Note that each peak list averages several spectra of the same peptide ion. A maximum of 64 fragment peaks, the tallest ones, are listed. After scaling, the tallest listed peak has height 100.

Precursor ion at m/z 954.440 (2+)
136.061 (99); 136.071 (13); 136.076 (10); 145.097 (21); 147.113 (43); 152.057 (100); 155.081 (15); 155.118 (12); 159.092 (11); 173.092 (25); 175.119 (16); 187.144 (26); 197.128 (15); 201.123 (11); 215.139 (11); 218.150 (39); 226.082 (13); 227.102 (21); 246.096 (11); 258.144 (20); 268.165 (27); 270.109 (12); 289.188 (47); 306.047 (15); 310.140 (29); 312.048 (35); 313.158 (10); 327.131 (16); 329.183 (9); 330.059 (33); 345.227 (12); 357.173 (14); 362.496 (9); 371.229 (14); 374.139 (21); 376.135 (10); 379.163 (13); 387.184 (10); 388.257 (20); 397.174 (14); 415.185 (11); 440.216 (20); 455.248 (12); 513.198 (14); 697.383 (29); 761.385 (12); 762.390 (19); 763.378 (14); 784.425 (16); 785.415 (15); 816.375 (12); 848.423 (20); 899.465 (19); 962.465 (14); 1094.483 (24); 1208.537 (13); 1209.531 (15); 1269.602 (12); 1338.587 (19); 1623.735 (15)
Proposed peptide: ATIDGLENMN(deam)SPEM(ox)VAAK, probability 0.55; else ATIDGLEN(deam)MNSPEM(ox)VAAK, probability 0.45
Positional isomers that this scan does not fully resolve.
From protein: Small ribosomal subunit protein uS5 (rpsE, P0A7W1)
Matched peaks (first sequence):
a2	145.097
y1	147.113
b2-H2O	155.081
b2	173.092
y2-NH3	201.123
y2	218.150
b3-H2O	268.165
y3	289.188
LEN internal	357.173
y4-NH3	371.229
PEM(ox) internal	374.139
TIDG internal	387.184
y4	388.257
DGLE internal	415.185
b5-H2O	440.216
y7-CH4SO	697.383
y7	761.385
y8-CH4SO	784.425
y8	848.423
y10	1094.483
y11	1208.537
y11 iso1	1209.531

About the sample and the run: organism=Escherichia coli. Spectra were acquired by HCD fragmentation.